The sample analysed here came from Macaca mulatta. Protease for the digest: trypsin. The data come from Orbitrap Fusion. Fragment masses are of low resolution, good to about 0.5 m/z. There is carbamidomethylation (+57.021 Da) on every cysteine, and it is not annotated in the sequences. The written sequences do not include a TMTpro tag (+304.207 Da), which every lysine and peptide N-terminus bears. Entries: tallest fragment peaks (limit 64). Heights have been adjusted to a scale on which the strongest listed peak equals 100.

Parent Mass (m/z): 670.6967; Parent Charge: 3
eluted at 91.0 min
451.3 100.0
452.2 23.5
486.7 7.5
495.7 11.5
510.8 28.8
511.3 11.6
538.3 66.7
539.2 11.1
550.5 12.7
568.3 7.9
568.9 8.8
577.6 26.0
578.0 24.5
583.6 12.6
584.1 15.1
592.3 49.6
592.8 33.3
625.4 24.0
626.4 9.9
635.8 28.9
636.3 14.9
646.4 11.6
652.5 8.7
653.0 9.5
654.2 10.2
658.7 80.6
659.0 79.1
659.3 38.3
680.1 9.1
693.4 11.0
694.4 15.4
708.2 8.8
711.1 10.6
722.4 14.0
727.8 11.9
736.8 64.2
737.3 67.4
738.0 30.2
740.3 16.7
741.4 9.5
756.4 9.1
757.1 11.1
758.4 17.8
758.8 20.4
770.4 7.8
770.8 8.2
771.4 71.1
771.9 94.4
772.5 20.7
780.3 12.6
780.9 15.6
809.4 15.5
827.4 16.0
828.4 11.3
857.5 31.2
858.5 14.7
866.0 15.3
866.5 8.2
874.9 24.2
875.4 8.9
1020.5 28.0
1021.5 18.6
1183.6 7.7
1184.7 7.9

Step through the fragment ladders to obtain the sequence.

In neutral form, the 3+ precursor at m/z 670.6967 has a mass of 2009.068 Da.

y-ion series, C-terminus onward, starting at 19.018 (water plus a proton):
y1 451.3: +432.3 = K(+304.21)
y2 538.3: +87.0 = S
y3 625.4: +87.1 = S
y4 740.3: +114.9 = D
y5 827.4: +87.1 = S
Difference between MH+ and the last y ion: 1182.7 = residues left unassigned

b series, read from the N-terminus, starting from a proton (1.007):
b 694.4: +693.4 = residues left unassigned
b 857.5: +163.1 = Y
b 1020.5: +163.0 = Y
b 1183.6: +163.1 = Y

From these steps alone: [693.4]YYYSDSSK.

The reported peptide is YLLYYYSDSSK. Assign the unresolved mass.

693.4: (tmtpro)-YLL, 693.439 by calculation
Calculated mass 2009.064 Da; observed 2009.068 Da.

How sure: confident
Peak annotations: 451.3 (y1); 452.2 (y1 iso1); 486.7 (y6-H2O^2); 495.7 (y6^2); 510.8 (b5^2); 538.3 (y2); 539.2 (y2 iso1); 568.3 (y7-H2O^2); 577.6 (y7^2); 592.3 (b6^2); 625.4 (y3); 626.4 (y3 iso1); 635.8 (b7^2); 658.7 (y8^2); 693.4 (b8^2); 694.4 (b3); 722.4 (y4-H2O); 737.3 (b9^2); 740.3 (y4); 741.4 (y4 iso1); 771.9 (y10^2); 780.9 (b10^2); 827.4 (y5); 857.5 (b4); 858.5 (b4 iso1); 1020.5 (b5); 1021.5 (b5 iso1); 1183.6 (b6)